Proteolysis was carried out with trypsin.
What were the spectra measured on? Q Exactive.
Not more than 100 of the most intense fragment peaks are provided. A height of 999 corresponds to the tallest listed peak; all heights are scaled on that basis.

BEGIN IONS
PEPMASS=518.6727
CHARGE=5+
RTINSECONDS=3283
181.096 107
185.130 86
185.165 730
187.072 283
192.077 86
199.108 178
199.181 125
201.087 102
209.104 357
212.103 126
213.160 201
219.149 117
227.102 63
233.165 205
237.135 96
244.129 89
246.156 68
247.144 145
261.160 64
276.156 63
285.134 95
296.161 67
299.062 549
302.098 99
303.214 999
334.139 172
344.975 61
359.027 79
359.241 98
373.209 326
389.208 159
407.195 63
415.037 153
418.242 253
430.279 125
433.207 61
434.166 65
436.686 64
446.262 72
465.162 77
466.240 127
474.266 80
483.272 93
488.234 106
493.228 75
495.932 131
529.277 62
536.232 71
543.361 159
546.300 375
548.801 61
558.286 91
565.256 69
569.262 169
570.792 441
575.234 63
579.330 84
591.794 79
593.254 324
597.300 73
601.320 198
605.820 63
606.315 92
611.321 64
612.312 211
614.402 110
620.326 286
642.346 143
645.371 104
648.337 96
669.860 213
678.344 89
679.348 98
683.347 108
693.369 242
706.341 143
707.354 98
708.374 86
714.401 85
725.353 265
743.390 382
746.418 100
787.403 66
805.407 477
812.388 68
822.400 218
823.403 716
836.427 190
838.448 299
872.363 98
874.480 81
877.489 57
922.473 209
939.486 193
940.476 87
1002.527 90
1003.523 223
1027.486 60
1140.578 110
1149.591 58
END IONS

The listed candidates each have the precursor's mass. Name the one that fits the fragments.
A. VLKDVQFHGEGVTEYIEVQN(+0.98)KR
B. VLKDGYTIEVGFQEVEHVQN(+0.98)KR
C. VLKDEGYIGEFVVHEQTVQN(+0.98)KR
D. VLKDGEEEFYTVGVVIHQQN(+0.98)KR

C - VLKDEGYIGEFVVHEQTVQN(+0.98)KR.

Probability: 99%
Marked peaks: 303.214 (y2), 185.165 (a2), 805.407 (b7), 570.792 (y9^2+), 743.390 (y12^2+), 546.300 (y4), 620.326 (y10^2+), 418.242 (y3), 1003.523 (y8), 669.860 (y11^2+), 922.473 (b16^2+), 213.160 (b2), 836.427 (y14^2+), 334.139 (int GEF), 642.346 (b6), 495.932 (y12^3+), 1140.578 (y9), 645.371 (y5), 746.418 (y6), 302.098 (int DEG), 483.272 (int FVVH), 874.480 (y7), 465.162 (int DEGY), 787.403 (b7-H2O), 611.321 (y10-H2O^2+), 529.277 (y4-NH3), 433.207 (int GEFV)